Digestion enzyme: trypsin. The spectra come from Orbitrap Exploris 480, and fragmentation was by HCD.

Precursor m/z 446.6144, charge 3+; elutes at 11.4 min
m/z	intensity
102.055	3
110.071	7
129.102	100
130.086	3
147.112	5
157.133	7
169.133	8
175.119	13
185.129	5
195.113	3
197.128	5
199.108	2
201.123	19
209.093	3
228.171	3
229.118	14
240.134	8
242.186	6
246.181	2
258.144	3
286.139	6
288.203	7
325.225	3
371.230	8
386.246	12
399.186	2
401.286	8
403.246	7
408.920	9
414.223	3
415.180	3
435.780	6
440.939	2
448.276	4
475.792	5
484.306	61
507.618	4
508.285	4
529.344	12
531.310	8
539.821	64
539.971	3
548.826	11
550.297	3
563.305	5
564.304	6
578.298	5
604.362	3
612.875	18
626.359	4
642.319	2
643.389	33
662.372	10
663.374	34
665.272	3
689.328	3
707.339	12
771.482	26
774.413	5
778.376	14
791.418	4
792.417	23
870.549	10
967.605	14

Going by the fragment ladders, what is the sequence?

A precursor at m/z 446.6144 with charge 3+ means a neutral mass of 1336.821 Da.

y ladder (C-terminus first), start = water + proton (19.018):
y1 175.119: +156.101 = R
y2 288.203: +113.084 = L/I
y3 401.286: +113.083 = L/I
y4 529.344: +128.058 = Q
y5 643.389: +114.045 = N
y6 771.482: +128.093 = K
y7 870.549: +99.067 = V
y8 967.605: +97.056 = P
The gap from the last y ion to the whole peptide (MH+) is 370.22, which corresponds to a stretch that the mass alone does not identify

b series from the N-terminal end, starting value H+ (1.007):
b2 242.186: +241.179 = maybe K + L/I; order not shown
b3 371.230: +129.044 = E

Partial sequence: {241.179}EPVKNQLLR. L = Leu or Ile.

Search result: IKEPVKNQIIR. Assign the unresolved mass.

241.179: IK, 241.179 by calculation
The whole peptide comes to 1336.819 Da, against 1336.821 measured.

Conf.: 0.99
Fragment ions:
y_1 175.119
y_2 288.203
y_3 401.286
y_4 529.344
y_5 643.389
y_6 771.482
y_6 2+ 386.246
y_7 870.549
y_7 2+ 435.780
y_8 967.605
y_8 2+ 484.306
y_9 2+ 548.826
y_10 2+ 612.875
y_10 3+ 408.920
b_2 242.186
b_3 371.230
y_5-NH3 626.359
y_8-NH3 2+ 475.792
y_9-H2O 2+ 539.821
y_10-NH3 2+ 604.362
parent-NH3 3+ 440.939
int(PV-CO) 169.133
int(PV) 197.128
int(VK) 228.171
int(KE-H2O) 240.134
int(KE) 258.144
int(PVK) 325.225
Imm-E 102.055
Likely also present: VEVDTTVK, 2+, precursor 445.75. Ions: y_1 147.112, b_2 229.118, y_2 246.181, y_4 448.276, y_5 563.305, y_6 662.372, y_7 791.418